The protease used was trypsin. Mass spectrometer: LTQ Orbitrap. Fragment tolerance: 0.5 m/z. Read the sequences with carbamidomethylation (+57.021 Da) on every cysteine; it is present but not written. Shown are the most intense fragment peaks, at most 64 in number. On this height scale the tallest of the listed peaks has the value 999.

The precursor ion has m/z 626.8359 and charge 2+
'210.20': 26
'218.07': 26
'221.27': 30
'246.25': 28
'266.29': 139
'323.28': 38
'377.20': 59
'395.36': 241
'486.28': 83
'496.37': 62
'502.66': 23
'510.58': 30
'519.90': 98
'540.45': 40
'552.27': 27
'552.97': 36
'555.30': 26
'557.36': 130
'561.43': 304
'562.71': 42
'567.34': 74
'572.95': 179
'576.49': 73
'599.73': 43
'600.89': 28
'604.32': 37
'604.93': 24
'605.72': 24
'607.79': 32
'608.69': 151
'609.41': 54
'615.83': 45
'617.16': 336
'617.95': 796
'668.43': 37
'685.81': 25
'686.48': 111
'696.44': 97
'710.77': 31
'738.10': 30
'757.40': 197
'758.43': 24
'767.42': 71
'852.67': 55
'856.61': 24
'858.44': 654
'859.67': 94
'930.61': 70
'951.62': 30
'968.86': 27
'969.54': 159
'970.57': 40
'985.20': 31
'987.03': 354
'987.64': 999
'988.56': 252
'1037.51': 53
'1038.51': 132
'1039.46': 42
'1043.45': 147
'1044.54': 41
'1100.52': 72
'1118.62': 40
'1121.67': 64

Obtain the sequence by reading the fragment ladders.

Precursor record: m/z 626.8359 | charge 2+ | neutral mass 1251.657 Da.

The y ions, taken from the C-terminus, build up from water plus a proton (19.018):
y(n) 210.20: +191.18 = an unresolved gap
y(n) 323.28: +113.08 = L/I
y(n) 486.28: +163.00 = Y
y(n) 557.36: +71.08 = A
y(n) 686.48: +129.12 = E
y(n) 757.40: +70.92 = A
y(n) 858.44: +101.04 = T
y(n) 987.64: +129.20 = E
y(n) 1121.67: +134.03 = an unresolved gap
What remains between the final y ion and the whole peptide (MH+)? 130.99 = M

Series: b; read from: N-terminus; start: a proton (1.007):
b2 266.29: +265.28 = a gap that could be H + K/Q
b3 395.36: +129.07 = E
b4 496.37: +101.01 = T
b5 567.34: +70.97 = A
b6 696.44: +129.10 = E
b7 767.42: +70.98 = A
b8 930.61: +163.19 = Y
b9 1043.45: +112.84 = L/I
b10 1100.52: +57.07 = G
From the final b ion to the whole peptide (MH+ minus water): 134.13 = an unresolved gap

That gives M[gap 134.03]ETAEAYLG[gap 134.13]; these steps do not settle the rest. Each L may be isoleucine.

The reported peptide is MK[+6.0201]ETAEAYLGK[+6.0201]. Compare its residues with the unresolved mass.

134.03 Da is K[+6.0201], whose residues add up to 134.115.
134.13 Da is K[+6.0201], whose residues add up to 134.115.
Whole peptide: calculated 1251.657 Da, measured 1251.657.

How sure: 0.99
Fragment matches: y2+ at 210.20, y3+ at 323.28, y4+ at 486.28, y5+ at 557.36, y6+ at 686.48, y7+ at 757.40, y8+ at 858.44, y9+ at 987.64, y10+ at 1121.67, y10++ at 561.43, b2+ at 266.29, b3+ at 395.36, b4+ at 496.37, b5+ at 567.34, b6+ at 696.44, b7+ at 767.42, b8+ at 930.61, b9+ at 1043.45, b10+ at 1100.52, y9-H2O+ at 969.54, b3-H2O+ at 377.20, p-H2O++ at 617.95, y7+ iso1 at 758.43, y9+ iso1 at 988.56, b9+ iso1 at 1044.54